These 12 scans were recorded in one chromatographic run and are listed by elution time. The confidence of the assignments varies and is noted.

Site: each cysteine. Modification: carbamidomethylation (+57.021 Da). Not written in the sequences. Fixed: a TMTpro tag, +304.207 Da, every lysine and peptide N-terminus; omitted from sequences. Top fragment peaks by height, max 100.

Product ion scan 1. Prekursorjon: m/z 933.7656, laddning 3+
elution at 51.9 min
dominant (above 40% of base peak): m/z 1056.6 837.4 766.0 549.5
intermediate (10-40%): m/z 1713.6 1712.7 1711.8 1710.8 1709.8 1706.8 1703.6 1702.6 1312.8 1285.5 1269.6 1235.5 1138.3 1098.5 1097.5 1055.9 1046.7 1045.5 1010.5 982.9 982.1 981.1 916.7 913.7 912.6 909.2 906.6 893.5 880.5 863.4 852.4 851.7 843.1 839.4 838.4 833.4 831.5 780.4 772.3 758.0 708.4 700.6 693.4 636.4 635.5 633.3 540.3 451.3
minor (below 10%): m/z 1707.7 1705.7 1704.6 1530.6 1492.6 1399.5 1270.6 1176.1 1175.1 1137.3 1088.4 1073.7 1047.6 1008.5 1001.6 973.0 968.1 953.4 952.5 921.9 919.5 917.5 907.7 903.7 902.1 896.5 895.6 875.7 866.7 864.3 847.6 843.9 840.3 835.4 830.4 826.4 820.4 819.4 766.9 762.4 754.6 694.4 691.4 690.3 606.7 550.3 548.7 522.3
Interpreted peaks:
  451.3 y1+ +K
  636.4 y3+ +GQ
  693.4 y4+ +G
  780.4 y5+ +S
  837.4 y6+ +G
  1097.5 y8+ +PY
  549.5 y8++
  606.7 y9++ +D
  1269.6 y10+ +G
  635.5 y10++
  758.0 y12++ +NM
  831.5 y13++ +M[Oxidation]
  866.7 y14++ +A
  895.6 y15++ +G
  952.5 y17++ +GG
  981.1 y18++ +G
  1046.7 y19++ +M
  708.4 b3+ +DMR[Deamidated]
  839.4 b4+ +M
  953.4 b6+ +GG
  1285.5 b10+
  1399.5 b11+ +N
  1530.6 b12+ +M
  766.0 b12++
  1702.6 b14+ +GD
  851.7 b14++
  1175.1 b21++
  762.4 y5-H2O+
  819.4 y6-H2O+
  690.3 b3-H2O+
  700.6 b11++ or y11++
  1010.5 b7+ or b17++
  694.4 y4+ iso1
  838.4 y6+ iso1
  840.3 b4+ iso1
  1098.5 y8+ iso1
  1270.6 y10+ iso1
  1703.6 b14+ iso1
Putative peptide: DMR[Deamidated]MGGGGAM[Oxidation]NMGDPYGSGGQK
Confidence: 0.90

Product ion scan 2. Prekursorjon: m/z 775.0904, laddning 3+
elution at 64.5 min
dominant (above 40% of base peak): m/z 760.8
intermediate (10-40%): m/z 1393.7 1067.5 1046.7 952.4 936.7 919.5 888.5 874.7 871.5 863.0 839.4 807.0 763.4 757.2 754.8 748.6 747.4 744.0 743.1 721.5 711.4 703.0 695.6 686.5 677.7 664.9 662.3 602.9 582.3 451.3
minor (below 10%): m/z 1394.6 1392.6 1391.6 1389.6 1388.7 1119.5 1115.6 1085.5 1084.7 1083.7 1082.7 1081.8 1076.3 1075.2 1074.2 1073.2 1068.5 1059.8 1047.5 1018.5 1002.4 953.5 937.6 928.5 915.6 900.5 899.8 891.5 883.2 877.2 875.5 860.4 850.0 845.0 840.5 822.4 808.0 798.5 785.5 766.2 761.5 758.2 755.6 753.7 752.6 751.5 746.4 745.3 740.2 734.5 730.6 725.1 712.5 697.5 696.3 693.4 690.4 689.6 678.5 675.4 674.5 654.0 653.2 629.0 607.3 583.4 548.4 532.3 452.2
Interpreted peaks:
  451.3 y1+ +K
  582.3 y2+ +M
  711.4 y3+ +E
  839.4 y4+ +Q
  952.4 y5+ +L
  1067.5 y6+ +D
  602.9 y7++ +H
  703.0 y9++ +VT
  760.8 y10++ +D
  919.5 b6+
  1018.5 b7+ +V
  1119.5 b8+ +T
  629.0 b9++ +H
  686.5 b10++ +D
  743.1 b11++ +L
  807.0 b12++ +Q
  871.5 b13++ +E
  693.4 y3-H2O+
  822.4 y4-NH3+
  452.2 y1+ iso1
  583.4 y2+ iso1
  712.5 y3+ iso1
  840.5 y4+ iso1
  1068.5 y6+ iso1
Putative peptide: LR[Deamidated]GTADVTHDLQEMK
Confidence: 0.85

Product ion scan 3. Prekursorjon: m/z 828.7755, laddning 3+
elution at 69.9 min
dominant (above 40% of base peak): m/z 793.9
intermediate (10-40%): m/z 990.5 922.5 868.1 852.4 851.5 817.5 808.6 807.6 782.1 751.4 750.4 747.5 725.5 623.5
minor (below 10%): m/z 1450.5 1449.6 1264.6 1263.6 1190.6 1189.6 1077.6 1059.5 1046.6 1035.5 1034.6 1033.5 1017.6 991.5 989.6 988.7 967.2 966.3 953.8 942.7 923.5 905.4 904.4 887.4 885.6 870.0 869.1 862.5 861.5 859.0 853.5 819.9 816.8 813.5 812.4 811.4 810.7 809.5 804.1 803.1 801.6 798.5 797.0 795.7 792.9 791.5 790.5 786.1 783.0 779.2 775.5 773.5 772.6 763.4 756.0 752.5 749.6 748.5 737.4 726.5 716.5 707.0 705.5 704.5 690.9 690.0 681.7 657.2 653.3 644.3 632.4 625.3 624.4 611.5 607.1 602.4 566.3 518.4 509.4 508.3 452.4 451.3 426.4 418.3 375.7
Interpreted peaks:
  451.3 y1+ +K
  566.3 y2+ +D
  653.3 y3+ +S
  750.4 y4+ +P
  375.7 y4++
  851.5 y5+ +T
  922.5 y6+ +A
  1035.5 y7+ +L
  704.5 y10++ +WN[Deamidated]A
  418.3 b1+ +I
  747.5 b4+ +ETV
  861.5 b5+ +N
  990.5 b6+ +E
  1077.6 b7+ +S
  1263.6 b8+ +W
  1449.6 b10+ +N[Deamidated]A
  725.5 b10++
  782.1 b11++ +L
  817.5 b12++ +A
  868.1 b13++ +T
  623.5 b8-H2O++
  808.6 b12-H2O++
  452.4 y1+ iso1
  748.5 b4+ iso1
  751.4 y4+ iso1
  852.4 y5+ iso1
  862.5 b5+ iso1
  923.5 y6+ iso1
  991.5 b6+ iso1
  1264.6 b8+ iso1
  1450.5 b10+ iso1
Putative peptide: IETVNESWN[Deamidated]ALATPSDK
Confidence: 0.95

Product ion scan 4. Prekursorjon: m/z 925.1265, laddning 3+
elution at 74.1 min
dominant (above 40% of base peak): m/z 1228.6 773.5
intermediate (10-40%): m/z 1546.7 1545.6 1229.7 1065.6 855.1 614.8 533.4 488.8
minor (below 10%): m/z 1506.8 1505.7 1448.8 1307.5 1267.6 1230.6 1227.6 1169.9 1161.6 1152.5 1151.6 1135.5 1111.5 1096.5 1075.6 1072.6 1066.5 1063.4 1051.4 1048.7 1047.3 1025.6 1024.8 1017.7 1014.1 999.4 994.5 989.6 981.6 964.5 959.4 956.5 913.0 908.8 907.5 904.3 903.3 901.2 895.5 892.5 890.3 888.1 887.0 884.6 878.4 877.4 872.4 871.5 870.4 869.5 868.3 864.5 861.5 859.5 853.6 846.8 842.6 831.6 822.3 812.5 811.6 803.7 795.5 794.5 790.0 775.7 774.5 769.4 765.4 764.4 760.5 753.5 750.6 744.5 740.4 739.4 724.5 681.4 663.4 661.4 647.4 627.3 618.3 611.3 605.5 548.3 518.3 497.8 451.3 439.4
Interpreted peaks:
  618.3 y5+
  822.3 y7+ +GF
  1135.5 y10+ +DTP
  1545.6 y14+
  773.5 y14++
  855.1 y15++ +Y
  518.3 b2+ +NV
  681.4 b3+ +Y
  794.5 b4+ +I
  895.5 b5+ +T
  994.5 b6+ +V
  1065.6 b7+ +A
  533.4 b7++
  1228.6 b8+ +Y
  614.8 b8++
  764.4 y14-H2O++
  1066.5 b7+ iso1
  1229.7 b8+ iso1
  1546.7 y14+ iso1
Putative peptide: NVYITVAYPPDTDTPGFAEENR
Confidence: 0.99

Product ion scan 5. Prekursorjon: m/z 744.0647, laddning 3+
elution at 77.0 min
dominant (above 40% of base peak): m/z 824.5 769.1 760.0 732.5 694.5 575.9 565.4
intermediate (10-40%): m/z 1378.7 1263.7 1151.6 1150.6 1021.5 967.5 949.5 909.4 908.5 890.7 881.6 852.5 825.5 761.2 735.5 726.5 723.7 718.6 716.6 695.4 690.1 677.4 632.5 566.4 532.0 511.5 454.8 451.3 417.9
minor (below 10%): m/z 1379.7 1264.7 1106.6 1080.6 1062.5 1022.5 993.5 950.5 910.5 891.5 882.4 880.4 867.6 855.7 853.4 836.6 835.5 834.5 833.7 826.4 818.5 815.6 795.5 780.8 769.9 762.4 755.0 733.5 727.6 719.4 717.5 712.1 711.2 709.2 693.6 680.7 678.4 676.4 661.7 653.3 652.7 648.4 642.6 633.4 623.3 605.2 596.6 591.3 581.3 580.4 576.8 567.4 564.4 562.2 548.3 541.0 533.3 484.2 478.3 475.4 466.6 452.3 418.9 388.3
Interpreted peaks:
  451.3 y1+ +K
  565.4 y2+ +N
  694.5 y3+ +E
  795.5 y4+ +T
  852.5 y5+ +G
  967.5 y6+ +D
  1080.6 y7+ +L
  541.0 y7++
  735.5 y10++ +M[Oxidation]LE
  533.3 b2+ +LD
  648.4 b3+ +N[Deamidated]
  908.5 b5+ +LM[Oxidation]
  1021.5 b6+ +L
  511.5 b6++
  1150.6 b7+ +E
  575.9 b7++
  1263.7 b8+ +L
  632.5 b8++
  1378.7 b9+ +D
  690.1 b9++
  718.6 b10++ +G
  769.1 b11++ +T
  833.7 b12++ +E
  890.7 b13++ +N
  548.3 y2-NH3+
  676.4 y3-H2O+
  677.4 y3-NH3+
  834.5 y5-H2O+
  949.5 y6-H2O+
  1062.5 y7-H2O+
  726.5 y10-H2O++
  760.0 b11-H2O++
  824.5 b12-H2O++
  881.6 b13-H2O++
  452.3 y1+ iso1
  566.4 y2+ iso1
  678.4 y3-NH3+ iso1
  695.4 y3+ iso1
  853.4 y5+ iso1
  909.4 b5+ iso1
  1022.5 b6+ iso1
  1151.6 b7+ iso1
  1264.7 b8+ iso1
  1379.7 b9+ iso1
Putative peptide: LDN[Deamidated]LM[Oxidation]LELDGTENK
Confidence: 0.98

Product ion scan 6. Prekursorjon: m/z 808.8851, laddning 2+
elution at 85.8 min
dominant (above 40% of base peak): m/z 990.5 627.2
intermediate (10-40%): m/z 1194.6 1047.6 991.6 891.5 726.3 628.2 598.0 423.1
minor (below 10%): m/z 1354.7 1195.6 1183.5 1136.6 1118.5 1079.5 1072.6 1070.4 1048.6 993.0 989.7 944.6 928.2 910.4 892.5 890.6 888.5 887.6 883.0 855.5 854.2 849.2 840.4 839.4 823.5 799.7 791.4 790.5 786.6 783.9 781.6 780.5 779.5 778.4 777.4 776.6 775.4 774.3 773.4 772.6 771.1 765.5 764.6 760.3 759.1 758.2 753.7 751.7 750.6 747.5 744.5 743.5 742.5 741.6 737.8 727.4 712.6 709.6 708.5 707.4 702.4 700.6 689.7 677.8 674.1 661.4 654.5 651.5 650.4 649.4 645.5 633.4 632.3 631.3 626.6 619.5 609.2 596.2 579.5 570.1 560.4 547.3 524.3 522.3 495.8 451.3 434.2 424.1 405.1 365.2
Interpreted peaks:
  423.1 y3+ +CDE
  570.1 y4+ +F
  627.2 y5+ +G
  726.3 y6+ +V
  839.4 y7+ +L
  910.4 y8+ +A
  1070.4 y9+ +C
  434.2 b1+ +E
  547.3 b2+ +I
  707.4 b3+ +C
  778.4 b4+ +A
  891.5 b5+ +L
  990.5 b6+ +V
  1047.6 b7+ +G
  1194.6 b8+ +F
  1354.7 b9+ +C
  405.1 y3-H2O+
  609.2 y5-H2O+
  424.1 y3+ iso1
  628.2 y5+ iso1
  727.4 y6+ iso1
  779.5 b4+ iso1
  840.4 y7+ iso1
  892.5 b5+ iso1
  991.6 b6+ iso1
  1048.6 b7+ iso1
  1195.6 b8+ iso1
Putative peptide: EICALVGFCDE
Confidence: 0.99

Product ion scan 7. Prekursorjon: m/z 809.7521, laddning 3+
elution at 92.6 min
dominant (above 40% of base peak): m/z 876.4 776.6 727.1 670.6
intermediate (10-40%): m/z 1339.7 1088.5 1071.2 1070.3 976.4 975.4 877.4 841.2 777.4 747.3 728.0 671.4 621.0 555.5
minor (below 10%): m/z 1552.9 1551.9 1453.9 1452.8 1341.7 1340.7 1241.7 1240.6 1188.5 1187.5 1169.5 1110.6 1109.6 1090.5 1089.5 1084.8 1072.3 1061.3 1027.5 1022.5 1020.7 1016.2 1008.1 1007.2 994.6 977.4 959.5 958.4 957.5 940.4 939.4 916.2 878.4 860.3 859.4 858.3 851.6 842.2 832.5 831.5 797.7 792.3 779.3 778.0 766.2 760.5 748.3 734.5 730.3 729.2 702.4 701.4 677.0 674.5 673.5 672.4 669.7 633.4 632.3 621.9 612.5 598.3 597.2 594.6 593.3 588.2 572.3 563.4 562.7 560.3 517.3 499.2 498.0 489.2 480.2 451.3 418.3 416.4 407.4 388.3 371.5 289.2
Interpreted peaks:
  289.2 y2+ +NR
  388.3 y3+ +V
  517.3 y4+ +E
  632.3 y5+ +D
  747.3 y6+ +D
  876.4 y7+ +E
  975.4 y8+ +V
  1088.5 y9+ +L
  1187.5 y10+ +V
  418.3 b1+ +I
  489.2 b2+ +A
  560.3 b3+ +A
  673.5 b4+ +L
  760.5 b5+ +S
  831.5 b6+ +A
  994.6 b7+ +Y
  1109.6 b8+ +D
  555.5 b8++
  1240.6 b9+ +M
  621.0 b9++
  1339.7 b10+ +V
  670.6 b10++
  1452.8 b11+ +L
  727.1 b11++
  1551.9 b12+ +V
  776.6 b12++
  841.2 b13++ +E
  1020.7 b16++ +DDE
  1070.3 b17++ +V
  858.3 y7-H2O+
  957.5 y8-H2O+
  633.4 y5+ iso1
  674.5 b4+ iso1
  748.3 y6+ iso1
  832.5 b6+ iso1
  877.4 y7+ iso1
  976.4 y8+ iso1
  1089.5 y9+ iso1
  1110.6 b8+ iso1
  1188.5 y10+ iso1
  1241.7 b9+ iso1
  1340.7 b10+ iso1
  1453.9 b11+ iso1
  1552.9 b12+ iso1
Putative peptide: IAALSAYDMVLVEDDEVNR
Confidence: 0.99

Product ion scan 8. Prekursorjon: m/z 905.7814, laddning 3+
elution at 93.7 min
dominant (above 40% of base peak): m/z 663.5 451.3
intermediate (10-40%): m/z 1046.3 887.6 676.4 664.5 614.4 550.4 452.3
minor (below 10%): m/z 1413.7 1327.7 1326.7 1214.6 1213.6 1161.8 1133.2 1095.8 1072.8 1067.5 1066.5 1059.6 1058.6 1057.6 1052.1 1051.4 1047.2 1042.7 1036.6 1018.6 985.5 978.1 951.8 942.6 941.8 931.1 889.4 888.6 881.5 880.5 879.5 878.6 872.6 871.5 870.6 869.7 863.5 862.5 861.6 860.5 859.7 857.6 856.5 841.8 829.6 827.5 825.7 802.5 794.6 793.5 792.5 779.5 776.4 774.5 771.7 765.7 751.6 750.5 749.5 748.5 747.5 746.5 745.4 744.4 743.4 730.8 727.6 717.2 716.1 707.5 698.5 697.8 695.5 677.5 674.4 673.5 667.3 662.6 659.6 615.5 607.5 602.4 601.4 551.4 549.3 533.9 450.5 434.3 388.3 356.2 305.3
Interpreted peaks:
  451.3 y1+ +K
  614.4 y2+ +Y
  743.4 y3+ +E
  856.5 y4+ +L
  1058.6 y6+ +N[Deamidated]S
  695.5 y9++ +SDE
  549.3 b2+ +ED
  880.5 b5+ +PAY
  1066.5 b6+ +W
  1213.6 b7+ +F
  1326.7 b8+ +L
  663.5 b8++
  1413.7 b9+ +S
  862.5 b5-H2O+
  452.3 y1+ iso1
  615.5 y2+ iso1
  744.4 y3+ iso1
  857.6 y4+ iso1
  881.5 b5+ iso1
  1059.6 y6+ iso1
  1067.5 b6+ iso1
  1214.6 b7+ iso1
  1327.7 b8+ iso1
Putative peptide: EDPAYWFLSDEN[Deamidated]SLEYK
Confidence: 0.95

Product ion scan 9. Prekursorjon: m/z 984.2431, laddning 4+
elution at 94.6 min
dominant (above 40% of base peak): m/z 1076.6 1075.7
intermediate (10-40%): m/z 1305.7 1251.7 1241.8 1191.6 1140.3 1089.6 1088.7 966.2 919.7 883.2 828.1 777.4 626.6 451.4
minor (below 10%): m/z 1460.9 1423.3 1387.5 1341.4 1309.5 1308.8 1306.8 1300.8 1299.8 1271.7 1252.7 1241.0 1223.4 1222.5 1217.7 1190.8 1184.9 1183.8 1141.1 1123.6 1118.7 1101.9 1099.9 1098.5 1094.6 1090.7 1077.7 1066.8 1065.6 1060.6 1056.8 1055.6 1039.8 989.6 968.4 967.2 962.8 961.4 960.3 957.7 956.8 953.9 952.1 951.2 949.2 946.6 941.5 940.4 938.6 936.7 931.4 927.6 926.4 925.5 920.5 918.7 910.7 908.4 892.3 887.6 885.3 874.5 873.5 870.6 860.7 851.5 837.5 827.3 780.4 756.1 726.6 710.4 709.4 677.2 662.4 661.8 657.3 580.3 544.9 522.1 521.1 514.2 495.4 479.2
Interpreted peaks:
  451.4 y1+ +K
  580.3 y2+ +E
  709.4 y3+ +E
  780.4 y4+ +A
  851.5 y5+ +A
  938.6 y6+ +S
  1094.6 y8+ +VG
  1075.7 y19++
  1140.3 y20++ +E
  1183.8 y21++ +S
  918.7 b6+
  989.6 b7+ +A
  495.4 b7++
  1088.7 b8+ +V
  544.9 b8++
  1251.7 b9+ +Y
  626.6 b9++
  726.6 b11++ +AE
  1066.8 y19-H2O++
  777.4 a5+
  1305.7 y23++ or b10-NH3+
  1089.6 b8+ iso1
  1252.7 b9+ iso1
Putative peptide: NVLSSLAVYAEDSEPESDGEAGIEAVGSAAEEK with an M+2 precursor
Confidence: 0.99

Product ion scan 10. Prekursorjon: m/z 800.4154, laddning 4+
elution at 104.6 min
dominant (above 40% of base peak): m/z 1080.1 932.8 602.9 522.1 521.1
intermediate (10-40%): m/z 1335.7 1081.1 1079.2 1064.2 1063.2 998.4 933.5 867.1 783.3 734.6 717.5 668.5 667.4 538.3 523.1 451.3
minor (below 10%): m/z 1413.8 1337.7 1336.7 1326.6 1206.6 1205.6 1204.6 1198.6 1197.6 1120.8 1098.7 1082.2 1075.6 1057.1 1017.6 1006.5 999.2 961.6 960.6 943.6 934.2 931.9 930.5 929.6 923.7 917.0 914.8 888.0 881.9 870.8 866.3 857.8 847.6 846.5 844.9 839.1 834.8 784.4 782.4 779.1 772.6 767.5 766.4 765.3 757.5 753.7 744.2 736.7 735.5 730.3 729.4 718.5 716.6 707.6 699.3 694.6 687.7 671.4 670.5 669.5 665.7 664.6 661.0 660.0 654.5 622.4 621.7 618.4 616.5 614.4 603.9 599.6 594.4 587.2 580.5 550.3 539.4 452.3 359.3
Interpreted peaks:
  451.3 y1+ +K
  538.3 y2+ +S
  667.4 y3+ +E
  766.4 y4+ +V
  734.6 y11++
  932.8 y15++
  998.4 y16++ +M
  618.4 b3+ +IAE
  717.5 b4+ +V
  846.5 b5+ +E
  960.6 b6+ +N
  1075.6 b7+ +D
  1204.6 b8+ +E
  602.9 b8++
  1335.7 b9+ +M
  668.5 b9++
  943.6 b6-NH3+
  452.3 y1+ iso1
  539.4 y2+ iso1
  718.5 b4+ iso1
  767.5 y4+ iso1
  847.6 b5+ iso1
  961.6 b6+ iso1
  1205.6 b8+ iso1
  1336.7 b9+ iso1
Putative peptide: IAEVENDEMPADLPSLAADFVESK
Confidence: 0.99

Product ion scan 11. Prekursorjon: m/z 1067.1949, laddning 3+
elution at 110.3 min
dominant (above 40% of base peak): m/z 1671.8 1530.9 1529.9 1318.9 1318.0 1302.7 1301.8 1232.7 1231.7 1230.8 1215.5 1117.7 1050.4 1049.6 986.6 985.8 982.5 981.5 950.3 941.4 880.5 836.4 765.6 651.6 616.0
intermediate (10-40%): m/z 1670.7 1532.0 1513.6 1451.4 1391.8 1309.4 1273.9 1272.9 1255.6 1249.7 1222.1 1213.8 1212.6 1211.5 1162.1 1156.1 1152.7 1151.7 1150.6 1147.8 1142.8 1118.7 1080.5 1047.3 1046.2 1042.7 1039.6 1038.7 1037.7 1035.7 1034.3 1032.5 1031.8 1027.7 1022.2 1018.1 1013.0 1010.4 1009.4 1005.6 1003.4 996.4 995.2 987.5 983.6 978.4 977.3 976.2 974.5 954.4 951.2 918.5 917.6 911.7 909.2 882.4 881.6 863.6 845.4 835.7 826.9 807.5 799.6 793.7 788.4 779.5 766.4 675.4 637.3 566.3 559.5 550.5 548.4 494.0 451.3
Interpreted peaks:
  566.3 y4+
  637.3 y5+ +A
  880.5 y7+ +DQ
  981.5 y8+ +T
  1080.5 y9+ +V
  1211.5 y10+ +M
  807.5 y14++
  1670.7 y15+ +G
  950.3 y17++ +N[Deamidated]L
  985.8 y18++ +A
  1391.8 y25++
  675.4 b3+ +LQE
  917.6 b5+ +LE
  1117.7 b7+ +SL
  1230.8 b8+ +I
  1301.8 b9+ +A
  1529.9 b11+ +N[Deamidated]L
  995.2 b16++
  1318.0 b22++
  1513.6 b25++ +FED
  835.7 b13-H2O++ or y15++
  982.5 y8+ iso1
  1118.7 b7+ iso1
  1231.7 b8+ iso1
  1530.9 b11+ iso1
Putative peptide: LQELESLIAN[Deamidated]LGTGDEMVTDQAFEDR
Confidence: 0.65

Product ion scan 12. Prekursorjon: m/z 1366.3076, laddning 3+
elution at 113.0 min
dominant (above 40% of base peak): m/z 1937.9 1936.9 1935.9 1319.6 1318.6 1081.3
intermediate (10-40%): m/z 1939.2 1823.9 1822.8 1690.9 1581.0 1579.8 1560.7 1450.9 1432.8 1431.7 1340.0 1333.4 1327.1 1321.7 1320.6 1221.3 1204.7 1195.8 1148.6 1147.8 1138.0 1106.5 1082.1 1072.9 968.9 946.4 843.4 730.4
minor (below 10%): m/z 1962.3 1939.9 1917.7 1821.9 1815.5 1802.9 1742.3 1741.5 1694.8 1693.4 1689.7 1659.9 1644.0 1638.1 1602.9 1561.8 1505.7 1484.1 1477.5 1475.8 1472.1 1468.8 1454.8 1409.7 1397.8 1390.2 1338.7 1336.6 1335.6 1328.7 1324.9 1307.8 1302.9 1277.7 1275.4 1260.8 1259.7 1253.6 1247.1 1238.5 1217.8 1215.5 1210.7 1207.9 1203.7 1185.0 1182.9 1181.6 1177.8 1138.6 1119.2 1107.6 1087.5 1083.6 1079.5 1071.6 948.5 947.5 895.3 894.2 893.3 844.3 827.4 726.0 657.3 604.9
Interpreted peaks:
  946.4 y8+
  1106.5 y9+ +C
  1318.6 y11+ +PD
  1431.7 y12+ +L
  1560.7 y13+ +E
  1689.7 y14+ +E
  1802.9 y15+ +L
  1081.3 y18++ +PNF
  1138.0 y19++ +L
  1079.5 b6+
  1579.8 b10+
  1694.8 b11+ +D
  1822.8 b12+ +Q
  1935.9 b13+ +L
  1147.8 b16++ +PNF
  1333.4 b19++ +LEE
  1138.6 b16-H2O++
  947.5 y8+ iso1
  1107.6 y9+ iso1
  1319.6 y11+ iso1
  1432.8 y12+ iso1
  1823.9 b12+ iso1
  1936.9 b13+ iso1
Putative peptide: TQCQAWEELEDQLPNFLEELPDCPCTLTQAR with an M+1 precursor
Confidence: 0.55
Close rivals: TQCQAWEELEDQLPN[Deamidated]FLEELPDCPCTLTQAR [0.25]; TQCQAWEELEDQ[Deamidated]LPNFLEELPDCPCTLTQAR [0.10]

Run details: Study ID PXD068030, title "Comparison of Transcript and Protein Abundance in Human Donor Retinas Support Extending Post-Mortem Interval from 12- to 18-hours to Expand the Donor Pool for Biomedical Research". Source organism: Homo sapiens. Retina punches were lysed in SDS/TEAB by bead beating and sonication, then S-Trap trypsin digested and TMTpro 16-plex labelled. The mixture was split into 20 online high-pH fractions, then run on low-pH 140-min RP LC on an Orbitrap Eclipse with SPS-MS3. Sample conditions: material: retina (macular punch inferior to fovea); mixed in multiplex: post-mortem interval 12 h and 18 h, 7 donors; fraction: high pH fraction 22% acetonitrile. The proteins were cleaved with trypsin. Fragment spectra were generated by CID and measured on Orbitrap Eclipse. Fragment m/z values are accurate only to about 0.5.